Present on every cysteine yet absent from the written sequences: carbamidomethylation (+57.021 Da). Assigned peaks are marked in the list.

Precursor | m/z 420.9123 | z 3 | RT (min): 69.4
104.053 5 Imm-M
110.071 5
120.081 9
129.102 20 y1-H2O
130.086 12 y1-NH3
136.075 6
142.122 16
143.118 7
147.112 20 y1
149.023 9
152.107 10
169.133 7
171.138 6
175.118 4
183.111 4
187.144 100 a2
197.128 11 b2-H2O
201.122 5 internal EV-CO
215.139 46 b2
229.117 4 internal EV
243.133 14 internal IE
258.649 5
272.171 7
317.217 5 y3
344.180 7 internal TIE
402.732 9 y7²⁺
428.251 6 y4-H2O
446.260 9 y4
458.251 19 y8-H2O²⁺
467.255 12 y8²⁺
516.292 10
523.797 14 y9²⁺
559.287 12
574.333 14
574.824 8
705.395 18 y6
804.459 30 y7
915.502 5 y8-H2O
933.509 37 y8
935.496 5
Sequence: LTIEVMKEAVK (prob. 99%)
PTMs: none
Elemental formula: C56H101N13O17S
Calculated monoisotopic mass: 1259.7159 Da
Matched intensity: 74%
Cleavages seen: 7 of 10
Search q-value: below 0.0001
Precursor neutral mass: 1259.715 Da
Order not fixed by the main ion series: L1-T2, M6-K7, A9-V10

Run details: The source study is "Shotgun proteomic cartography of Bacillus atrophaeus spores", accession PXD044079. The material is from Bacillus atrophaeus ATCC 9372. Sample details: strain: ATCC 9372; material: spores; extract: SDS-PAGE single band, trypsin digest. Proteins were digested with trypsin. Recorded on Q Exactive HF.